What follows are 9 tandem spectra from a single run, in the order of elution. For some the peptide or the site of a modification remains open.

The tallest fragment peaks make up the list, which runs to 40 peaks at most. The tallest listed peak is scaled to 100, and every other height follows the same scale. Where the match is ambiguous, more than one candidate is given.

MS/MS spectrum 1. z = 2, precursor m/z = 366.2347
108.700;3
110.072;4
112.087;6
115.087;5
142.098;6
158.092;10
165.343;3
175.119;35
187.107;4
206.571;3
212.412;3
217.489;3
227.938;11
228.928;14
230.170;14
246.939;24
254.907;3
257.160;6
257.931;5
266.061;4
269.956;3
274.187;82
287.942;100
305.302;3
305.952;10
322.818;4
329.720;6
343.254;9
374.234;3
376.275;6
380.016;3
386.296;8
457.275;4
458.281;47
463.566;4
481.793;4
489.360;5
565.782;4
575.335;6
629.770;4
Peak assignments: none
Best match: no peptide assigned

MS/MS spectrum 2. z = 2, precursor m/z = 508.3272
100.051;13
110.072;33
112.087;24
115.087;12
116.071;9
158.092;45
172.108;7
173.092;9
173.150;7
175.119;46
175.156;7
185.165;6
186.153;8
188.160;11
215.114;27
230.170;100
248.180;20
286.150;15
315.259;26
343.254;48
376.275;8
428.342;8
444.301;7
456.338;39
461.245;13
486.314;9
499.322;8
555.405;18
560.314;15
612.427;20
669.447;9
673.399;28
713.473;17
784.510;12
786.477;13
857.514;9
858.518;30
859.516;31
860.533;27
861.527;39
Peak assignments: 175.12 -> y1 +R | 461.25 -> y5 | 560.31 -> y6 +V | 673.40 -> y7 +I | 343.25 -> b1 +(+229.16)-L | 456.34 -> b2 +I | 555.41 -> b3 +V | 612.43 -> b4 +G | 713.47 -> b5 +T | 784.51 -> b6 +A | 158.09 -> y1-NH3 | 215.11 -> y2-NH3 | 286.15 -> y3-NH3 | 315.26 -> a1 | 428.34 -> a2 | 499.32 -> p-H2O^2 | 173.09 -> TA internal | 112.09 -> imm(R-NH3) | 230.17 -> intact tag
Best match: (+229.16)-LIVGTAGR (good, 95%)

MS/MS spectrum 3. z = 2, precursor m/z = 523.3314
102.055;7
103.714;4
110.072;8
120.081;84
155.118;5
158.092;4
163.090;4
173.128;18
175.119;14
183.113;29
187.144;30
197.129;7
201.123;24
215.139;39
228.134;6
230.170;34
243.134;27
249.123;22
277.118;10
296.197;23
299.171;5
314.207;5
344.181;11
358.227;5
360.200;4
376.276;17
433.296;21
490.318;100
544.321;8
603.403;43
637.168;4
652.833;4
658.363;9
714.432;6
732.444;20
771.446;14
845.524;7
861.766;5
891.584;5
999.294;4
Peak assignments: none
Best match: unknown

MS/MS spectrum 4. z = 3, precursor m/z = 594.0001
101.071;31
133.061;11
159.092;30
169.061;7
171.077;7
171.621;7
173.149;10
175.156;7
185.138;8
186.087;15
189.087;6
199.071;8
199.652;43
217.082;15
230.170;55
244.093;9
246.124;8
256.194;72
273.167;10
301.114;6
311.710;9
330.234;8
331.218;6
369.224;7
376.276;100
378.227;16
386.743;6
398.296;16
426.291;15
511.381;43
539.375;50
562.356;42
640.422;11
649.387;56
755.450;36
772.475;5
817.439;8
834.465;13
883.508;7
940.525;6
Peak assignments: none
Best match: not identified

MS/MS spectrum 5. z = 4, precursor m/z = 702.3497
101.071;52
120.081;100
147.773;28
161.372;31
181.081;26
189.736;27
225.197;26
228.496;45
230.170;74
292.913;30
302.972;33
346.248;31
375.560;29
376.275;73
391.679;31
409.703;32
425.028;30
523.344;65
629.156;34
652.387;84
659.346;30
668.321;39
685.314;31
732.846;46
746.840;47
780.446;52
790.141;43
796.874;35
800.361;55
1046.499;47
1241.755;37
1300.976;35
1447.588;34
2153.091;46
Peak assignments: none
Best match: unidentified

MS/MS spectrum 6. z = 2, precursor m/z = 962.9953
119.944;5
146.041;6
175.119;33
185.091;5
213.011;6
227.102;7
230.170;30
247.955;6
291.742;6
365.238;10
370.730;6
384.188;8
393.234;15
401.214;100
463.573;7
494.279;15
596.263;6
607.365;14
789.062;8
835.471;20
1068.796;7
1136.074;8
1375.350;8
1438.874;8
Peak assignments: 175.12 -> y1 +R | 401.21 -> y3 +PE | 393.23 -> b1 +(+229.16)-Y | 494.28 -> b2 +T | 607.37 -> b3 +L | 835.47 -> b5 +ID | 384.19 -> y3-NH3 | 596.26 -> y5-NH3 | 365.24 -> a1 | 185.09 -> SP internal | 227.10 -> PE internal | 230.17 -> intact tag
Best match: (+229.16)-YTLIDYNISPDPER (good, 85%)

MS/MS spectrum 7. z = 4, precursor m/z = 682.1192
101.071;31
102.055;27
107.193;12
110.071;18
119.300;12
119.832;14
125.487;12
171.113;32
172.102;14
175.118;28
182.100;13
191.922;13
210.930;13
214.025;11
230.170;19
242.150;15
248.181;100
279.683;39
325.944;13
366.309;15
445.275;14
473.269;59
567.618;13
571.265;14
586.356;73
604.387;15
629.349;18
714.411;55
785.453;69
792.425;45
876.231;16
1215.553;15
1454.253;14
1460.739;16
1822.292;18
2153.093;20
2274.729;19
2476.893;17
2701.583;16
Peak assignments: none
Best match: no confident match

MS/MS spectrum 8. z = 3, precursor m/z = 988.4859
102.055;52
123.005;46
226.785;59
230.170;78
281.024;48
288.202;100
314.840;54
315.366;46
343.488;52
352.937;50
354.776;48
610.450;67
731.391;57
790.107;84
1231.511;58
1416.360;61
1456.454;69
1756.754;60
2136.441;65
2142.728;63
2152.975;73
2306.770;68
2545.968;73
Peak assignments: none
Best match: unassigned

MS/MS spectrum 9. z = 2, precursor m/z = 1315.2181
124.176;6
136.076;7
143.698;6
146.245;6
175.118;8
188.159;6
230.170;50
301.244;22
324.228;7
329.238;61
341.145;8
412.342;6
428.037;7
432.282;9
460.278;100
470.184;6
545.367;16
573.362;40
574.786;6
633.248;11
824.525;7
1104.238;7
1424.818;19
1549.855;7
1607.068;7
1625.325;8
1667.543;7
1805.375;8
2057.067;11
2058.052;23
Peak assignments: 175.12 -> y1 +R | 824.53 -> y8 | 1424.82 -> y13 | 2057.07 -> y18 | 329.24 -> b1 +(+229.16)-V | 460.28 -> b2 +M | 573.36 -> b3 +I | 2058.05 -> b16-NH3 | 301.24 -> a1 | 432.28 -> a2 | 545.37 -> a3 | 341.15 -> PQD internal | 470.18 -> PQDE internal | 633.25 -> PQDEY internal | 136.08 -> imm(Y) | 230.17 -> intact tag
Best match: (+229.16)-VMIPQDEYPEINFVGLLIGPR (good, 85%)

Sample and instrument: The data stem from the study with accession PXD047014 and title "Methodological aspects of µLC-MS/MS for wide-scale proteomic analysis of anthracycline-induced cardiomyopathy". Taxon: Oryctolagus cuniculus. The study tests whether microflow LC-MS/MS can replace nanoflow LC-MS/MS for deep TMT-based proteomics, applied to rabbit left ventricular myocardium from severe daunorubicin-induced cardiomyopathy. Three daunorubicin-treated and three saline control rabbits were TMT-labelled, pooled, and analysed after 1D or 2D (high-pH fractionation) separation. Conditions of this sample: strain: New Zealand White; material: left ventricular myocardium; tmt channels: daunorubicin-treated and saline control, 3 animals each. Proteolysis: trypsin. Instrument: Q Exactive; fragmentation: HCD.